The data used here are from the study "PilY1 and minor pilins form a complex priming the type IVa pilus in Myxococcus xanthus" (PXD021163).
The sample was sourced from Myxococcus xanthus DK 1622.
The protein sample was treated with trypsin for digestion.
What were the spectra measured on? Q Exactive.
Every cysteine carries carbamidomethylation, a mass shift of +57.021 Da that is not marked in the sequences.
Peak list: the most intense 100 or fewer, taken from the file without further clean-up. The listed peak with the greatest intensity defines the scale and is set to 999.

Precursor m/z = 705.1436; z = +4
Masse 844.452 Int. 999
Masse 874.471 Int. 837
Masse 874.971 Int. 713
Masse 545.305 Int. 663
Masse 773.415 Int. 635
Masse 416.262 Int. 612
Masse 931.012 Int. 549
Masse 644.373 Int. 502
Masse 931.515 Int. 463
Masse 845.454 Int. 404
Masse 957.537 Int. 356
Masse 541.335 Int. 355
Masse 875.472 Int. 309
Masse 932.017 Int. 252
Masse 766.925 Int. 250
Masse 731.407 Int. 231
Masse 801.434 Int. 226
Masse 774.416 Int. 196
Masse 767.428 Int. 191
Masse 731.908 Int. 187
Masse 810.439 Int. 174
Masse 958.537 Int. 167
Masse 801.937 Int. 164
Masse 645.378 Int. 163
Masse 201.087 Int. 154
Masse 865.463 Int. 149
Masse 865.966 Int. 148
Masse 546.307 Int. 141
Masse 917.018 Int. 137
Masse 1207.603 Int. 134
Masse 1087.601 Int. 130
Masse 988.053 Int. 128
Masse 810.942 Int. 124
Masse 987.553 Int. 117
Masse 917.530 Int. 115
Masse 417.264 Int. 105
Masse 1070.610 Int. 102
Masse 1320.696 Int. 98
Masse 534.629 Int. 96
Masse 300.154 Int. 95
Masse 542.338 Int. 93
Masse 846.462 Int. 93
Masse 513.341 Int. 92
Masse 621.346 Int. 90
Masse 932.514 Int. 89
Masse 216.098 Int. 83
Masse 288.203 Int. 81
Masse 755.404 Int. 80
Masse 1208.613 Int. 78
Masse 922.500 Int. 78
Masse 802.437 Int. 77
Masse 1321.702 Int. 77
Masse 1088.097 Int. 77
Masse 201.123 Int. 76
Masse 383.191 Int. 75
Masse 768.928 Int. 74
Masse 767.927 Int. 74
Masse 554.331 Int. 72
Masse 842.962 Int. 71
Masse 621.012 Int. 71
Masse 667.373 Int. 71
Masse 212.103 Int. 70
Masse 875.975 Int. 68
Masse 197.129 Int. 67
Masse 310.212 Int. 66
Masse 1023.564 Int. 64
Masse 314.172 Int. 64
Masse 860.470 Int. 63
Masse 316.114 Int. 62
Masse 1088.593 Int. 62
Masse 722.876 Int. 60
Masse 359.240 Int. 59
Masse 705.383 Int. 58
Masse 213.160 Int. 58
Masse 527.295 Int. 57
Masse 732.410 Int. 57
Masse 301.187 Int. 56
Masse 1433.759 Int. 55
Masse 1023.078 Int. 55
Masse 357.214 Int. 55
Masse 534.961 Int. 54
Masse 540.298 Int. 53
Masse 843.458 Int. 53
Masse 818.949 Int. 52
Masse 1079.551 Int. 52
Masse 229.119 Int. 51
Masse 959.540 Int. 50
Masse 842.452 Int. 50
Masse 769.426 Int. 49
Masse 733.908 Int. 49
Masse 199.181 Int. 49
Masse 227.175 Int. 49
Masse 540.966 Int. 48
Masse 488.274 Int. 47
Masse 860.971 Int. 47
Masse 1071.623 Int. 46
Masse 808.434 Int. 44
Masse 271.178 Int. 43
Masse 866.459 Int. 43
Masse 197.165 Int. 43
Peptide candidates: {"KLDALPAELRPEQASQLLAEVEGALR": 0.99}
PTMs: none; Monoisotopic mass: 2816.5396 Da
Annotation: y8 at 844.452; b16^2+ at 874.471; b16^2+ isotope at 874.971; y5 at 545.305; y7 at 773.415; y4 at 416.262; b17^2+ at 931.012; y6 at 644.373; b17^2+ isotope at 931.515; y8 isotope at 845.454; y9 at 957.537; b5 at 541.335; b16^2+ 2nd isotope at 875.472; b17^2+ 2nd isotope at 932.017; b14^2+ at 766.925; b13^2+ at 731.407; b22^3+ at 801.434; y7 isotope at 774.416; b14^2+ isotope at 767.428; b13^2+ isotope at 731.908; b15^2+ at 810.439; y9 isotope at 958.537; y6 isotope at 645.378; internal-AE at 201.087; b16-H2O^2+ at 865.463; b16-H2O^2+ isotope at 865.966; y5 isotope at 546.307; b20^2+ at 1087.601; b18^2+ isotope at 988.053; b15^2+ isotope at 810.942; b18^2+ at 987.553; y4 isotope at 417.264; y10 at 1070.610; internal-LDA at 300.154; b5 isotope at 542.338; y8 2nd isotope at 846.462; a5 at 513.341; b17^3+ isotope at 621.346; b17^2+ 3rd isotope at 932.514; internal-SQ at 216.098; y2 at 288.203; y7-H2O at 755.404; b17-NH3^2+ at 922.500; b20^2+ isotope at 1088.097; internal-LD-CO at 201.123; b14^2+ 2nd isotope at 767.927; b10^2+ at 554.331; b17^3+ at 621.012; b12^2+ at 667.373; b16^2+ 3rd isotope at 875.975; internal-AEL at 314.172; b20^2+ 2nd isotope at 1088.593; y3 at 359.240; y5-H2O at 527.295; b13^2+ 2nd isotope at 732.410; b19^2+ at 1023.078; b3 at 357.214; internal-LD at 229.119; y9 2nd isotope at 959.540; y14-H2O^2+ at 733.908; internal-LL-CO at 199.181; internal-LL at 227.175; y10 isotope at 1071.623; y2-NH3 at 271.178